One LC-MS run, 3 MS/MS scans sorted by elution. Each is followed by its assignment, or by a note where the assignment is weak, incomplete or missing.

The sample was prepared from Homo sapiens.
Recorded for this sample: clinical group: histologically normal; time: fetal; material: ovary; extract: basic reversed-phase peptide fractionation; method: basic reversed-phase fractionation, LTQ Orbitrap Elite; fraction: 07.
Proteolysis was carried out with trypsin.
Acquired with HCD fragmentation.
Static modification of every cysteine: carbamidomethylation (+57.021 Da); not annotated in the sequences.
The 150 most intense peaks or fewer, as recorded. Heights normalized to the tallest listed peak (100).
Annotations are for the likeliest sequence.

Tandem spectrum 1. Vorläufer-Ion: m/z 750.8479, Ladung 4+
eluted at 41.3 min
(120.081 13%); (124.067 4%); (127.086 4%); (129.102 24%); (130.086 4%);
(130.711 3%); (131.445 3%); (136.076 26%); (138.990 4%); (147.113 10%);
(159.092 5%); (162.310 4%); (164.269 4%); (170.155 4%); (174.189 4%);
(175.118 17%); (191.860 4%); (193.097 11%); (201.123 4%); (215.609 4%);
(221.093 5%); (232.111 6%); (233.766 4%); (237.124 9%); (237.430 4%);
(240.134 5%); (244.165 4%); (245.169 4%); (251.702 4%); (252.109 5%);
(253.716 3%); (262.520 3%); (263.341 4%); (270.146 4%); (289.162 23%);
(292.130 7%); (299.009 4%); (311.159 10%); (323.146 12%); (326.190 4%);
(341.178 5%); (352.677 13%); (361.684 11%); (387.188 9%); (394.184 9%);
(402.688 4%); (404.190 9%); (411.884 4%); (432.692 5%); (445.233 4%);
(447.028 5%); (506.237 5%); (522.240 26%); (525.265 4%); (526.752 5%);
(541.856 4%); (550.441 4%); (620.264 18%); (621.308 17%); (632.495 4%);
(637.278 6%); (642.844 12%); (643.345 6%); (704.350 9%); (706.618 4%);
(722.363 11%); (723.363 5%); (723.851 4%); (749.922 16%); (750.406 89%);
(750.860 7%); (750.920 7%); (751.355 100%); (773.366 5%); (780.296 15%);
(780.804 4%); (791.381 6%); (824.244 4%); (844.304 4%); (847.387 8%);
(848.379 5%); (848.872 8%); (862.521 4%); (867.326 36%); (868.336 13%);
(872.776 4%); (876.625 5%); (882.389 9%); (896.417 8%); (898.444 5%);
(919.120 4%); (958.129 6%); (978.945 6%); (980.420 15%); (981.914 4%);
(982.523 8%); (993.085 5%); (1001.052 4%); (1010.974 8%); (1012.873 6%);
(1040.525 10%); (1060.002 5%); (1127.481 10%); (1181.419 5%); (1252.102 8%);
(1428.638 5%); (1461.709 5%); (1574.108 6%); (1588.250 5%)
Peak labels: imm(F) 120.081, y1 175.118, internal VT 201.123, b2 252.109, y2 289.162, b6^2 311.159, b3 323.146, b7-H2O^2 352.677, b7^2 361.684, b4 394.184, y3 404.190, b8-H2O^2 432.692, b5 522.240, b10^2 526.752, y5 620.264, b6 621.308, b7-H2O 704.350, b7 722.363, b7 iso1 723.363, y6 780.296, y14^2 847.387, y7 867.326, y7 iso1 868.336, b8 882.389, y8 980.420, y19^2 1060.002, y9 1127.481
Proposed sequence: [Carbamyl]-AHAAQVTCVAASPHKDSVFLSCSEDNR
Reliability: very high
Modified residues: carbamylation on the N-terminus
Share of listed intensity explained: 33%

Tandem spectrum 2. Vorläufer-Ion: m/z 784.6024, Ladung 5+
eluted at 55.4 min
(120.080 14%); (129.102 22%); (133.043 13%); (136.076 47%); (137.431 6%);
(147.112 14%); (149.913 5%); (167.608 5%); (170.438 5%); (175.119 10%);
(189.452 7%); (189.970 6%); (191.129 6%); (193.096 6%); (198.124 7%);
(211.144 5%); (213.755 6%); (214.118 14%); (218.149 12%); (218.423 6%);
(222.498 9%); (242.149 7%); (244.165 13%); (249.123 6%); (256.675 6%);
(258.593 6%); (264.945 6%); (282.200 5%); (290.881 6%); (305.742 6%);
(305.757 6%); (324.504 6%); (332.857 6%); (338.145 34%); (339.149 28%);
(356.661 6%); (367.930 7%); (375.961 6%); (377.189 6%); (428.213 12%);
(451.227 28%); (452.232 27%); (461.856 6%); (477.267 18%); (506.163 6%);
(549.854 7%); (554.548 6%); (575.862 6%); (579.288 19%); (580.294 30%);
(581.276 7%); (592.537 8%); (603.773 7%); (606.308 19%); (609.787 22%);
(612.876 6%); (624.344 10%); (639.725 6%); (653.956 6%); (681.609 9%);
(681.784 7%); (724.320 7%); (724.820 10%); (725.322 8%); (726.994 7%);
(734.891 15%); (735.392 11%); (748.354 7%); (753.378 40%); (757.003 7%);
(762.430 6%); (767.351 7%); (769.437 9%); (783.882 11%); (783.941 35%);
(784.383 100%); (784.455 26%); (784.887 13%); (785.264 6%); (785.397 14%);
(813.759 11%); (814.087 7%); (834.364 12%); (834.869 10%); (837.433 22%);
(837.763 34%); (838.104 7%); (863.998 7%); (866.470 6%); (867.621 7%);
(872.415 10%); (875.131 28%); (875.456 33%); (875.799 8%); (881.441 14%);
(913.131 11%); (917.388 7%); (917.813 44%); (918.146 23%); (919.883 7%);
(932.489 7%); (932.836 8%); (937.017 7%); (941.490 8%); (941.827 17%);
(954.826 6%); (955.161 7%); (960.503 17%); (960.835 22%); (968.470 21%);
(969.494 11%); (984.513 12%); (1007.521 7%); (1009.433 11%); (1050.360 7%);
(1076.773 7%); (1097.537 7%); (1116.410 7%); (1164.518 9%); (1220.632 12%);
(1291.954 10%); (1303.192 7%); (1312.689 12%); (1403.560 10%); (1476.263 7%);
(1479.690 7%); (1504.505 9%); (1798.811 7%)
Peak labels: imm(F) 120.080, y1-H2O 129.102, y1 147.112, b2 214.118, y2 218.149, y7^2 377.189, b4 428.213, y5 477.267, y6 606.308, y7 753.378, b13^2 769.437, b21^3 813.759, b21^3 iso1 814.087, b22^3 837.433, b22^3 iso1 837.763, b22^3 iso2 838.104, b23^3 875.131, y8 881.441, b24^3 917.813, b24^3 iso1 918.146, b25^3 941.490, b25^3 iso1 941.827, b26^3 960.503, b26^3 iso1 960.835, y9 968.470, b23-H2O^2 1303.192
Proposed sequence: VNVDKVLERDQKLSELDDRADALQAGASQFETSAAK isolated at M+1
Reliability: moderate

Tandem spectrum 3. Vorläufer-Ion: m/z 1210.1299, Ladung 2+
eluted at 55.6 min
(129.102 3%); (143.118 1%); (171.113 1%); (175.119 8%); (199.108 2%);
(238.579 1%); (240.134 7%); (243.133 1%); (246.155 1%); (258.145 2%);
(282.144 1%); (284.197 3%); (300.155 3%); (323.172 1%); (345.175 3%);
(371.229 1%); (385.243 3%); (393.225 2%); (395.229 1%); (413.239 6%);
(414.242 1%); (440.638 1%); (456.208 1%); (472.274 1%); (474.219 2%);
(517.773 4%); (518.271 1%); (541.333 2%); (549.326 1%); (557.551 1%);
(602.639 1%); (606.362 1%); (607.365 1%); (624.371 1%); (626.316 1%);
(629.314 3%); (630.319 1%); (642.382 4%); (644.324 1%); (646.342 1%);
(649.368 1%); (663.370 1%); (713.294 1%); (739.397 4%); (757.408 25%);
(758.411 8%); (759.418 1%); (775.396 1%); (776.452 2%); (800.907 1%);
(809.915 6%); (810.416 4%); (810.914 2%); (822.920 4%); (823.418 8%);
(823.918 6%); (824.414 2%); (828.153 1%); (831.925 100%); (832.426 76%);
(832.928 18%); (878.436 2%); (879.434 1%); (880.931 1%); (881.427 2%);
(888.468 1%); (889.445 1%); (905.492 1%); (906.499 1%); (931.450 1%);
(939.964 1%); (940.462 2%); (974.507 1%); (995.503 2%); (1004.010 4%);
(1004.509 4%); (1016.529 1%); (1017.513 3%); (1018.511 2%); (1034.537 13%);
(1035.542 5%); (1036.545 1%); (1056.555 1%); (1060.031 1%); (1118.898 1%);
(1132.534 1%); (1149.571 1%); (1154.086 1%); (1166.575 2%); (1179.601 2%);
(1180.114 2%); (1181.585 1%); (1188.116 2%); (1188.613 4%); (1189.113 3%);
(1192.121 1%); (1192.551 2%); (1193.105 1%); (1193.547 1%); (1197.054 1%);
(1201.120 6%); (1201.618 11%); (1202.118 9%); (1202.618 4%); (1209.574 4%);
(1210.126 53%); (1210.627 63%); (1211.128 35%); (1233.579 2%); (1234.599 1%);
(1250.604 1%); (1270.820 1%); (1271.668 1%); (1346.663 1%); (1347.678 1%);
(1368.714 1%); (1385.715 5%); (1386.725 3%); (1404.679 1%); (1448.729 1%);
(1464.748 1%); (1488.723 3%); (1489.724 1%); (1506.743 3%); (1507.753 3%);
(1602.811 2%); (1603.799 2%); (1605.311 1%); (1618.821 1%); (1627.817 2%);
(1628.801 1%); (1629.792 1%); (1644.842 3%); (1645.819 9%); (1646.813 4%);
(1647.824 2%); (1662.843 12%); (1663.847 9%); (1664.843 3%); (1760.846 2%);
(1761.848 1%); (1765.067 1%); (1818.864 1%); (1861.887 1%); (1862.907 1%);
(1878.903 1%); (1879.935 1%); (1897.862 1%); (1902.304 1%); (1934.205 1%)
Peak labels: a2 143.118, b2 171.113, y1 175.119, internal PT 199.108, internal EK-H2O 240.134, internal IE 243.133, y2 246.155, internal EK 258.145, internal GIE-H2O 282.144, b3 284.197, internal GIE 300.155, internal KTD 345.175, internal IEK 371.229, a4 385.243, y3 393.225, b4-H2O 395.229, b4 413.239, b4 iso1 414.242, internal IEKT 472.274, internal EKTD 474.219, b5 541.333, y4 549.326, b6-H2O 624.371, internal PTTLTD 629.314, internal PTTLTD iso1 630.319, b6 642.382, y5-NH3 646.342, y5 663.370, b7-H2O 739.397, b7 757.408, b7 iso1 758.411, b7 iso2 759.418, y6 776.452, y14-H2O^2 822.920, y14-NH3^2 823.418, y14-NH3^2 iso1 823.918, y14-NH3^2 iso2 824.414, y14^2 831.925, y14^2 iso1 832.426, y14^2 iso2 832.928, y15-NH3^2 880.931, y15-NH3^2 iso1 881.427, y7-NH3 888.468, y15^2 889.445, y7 905.492, y7 iso1 906.499, y16-NH3^2 931.450, y16^2 939.964, y16^2 iso1 940.462, y17-NH3^2 995.503, y17^2 1004.010, y17^2 iso1 1004.509, y8-H2O 1016.529, y8-NH3 1017.513, y8-NH3 iso1 1018.511, y8 1034.537, y8 iso1 1035.542, y8 iso2 1036.545, b10 1056.555, y9-NH3 1132.534, y9 1149.571, precursor-H2O^2 1201.120, precursor-NH3^2 1201.618, precursor-NH3^2 iso1 1202.118, precursor-NH3^2 iso2 1202.618, precursor^2 1210.126, precursor^2 iso1 1210.627, precursor^2 iso2 1211.128, y10-NH3 1233.579, y10 1250.604, y11-NH3 1346.663, y11-NH3 iso1 1347.678, b13 1385.715, b13 iso1 1386.725, y12 1464.748, y14-H2O 1644.842, y14-NH3 1645.819, y14-NH3 iso1 1646.813, y14-NH3 iso2 1647.824, y14 1662.843, y14 iso1 1663.847, y14 iso2 1664.843, y15-NH3 1760.846, y15-NH3 iso1 1761.848, y16-NH3 1861.887, y16 1878.903
Proposed sequence: LGIEKTDPTTLTDEEINRFAR
Reliability: very high
Modified residues: none
Share of listed intensity explained: 86%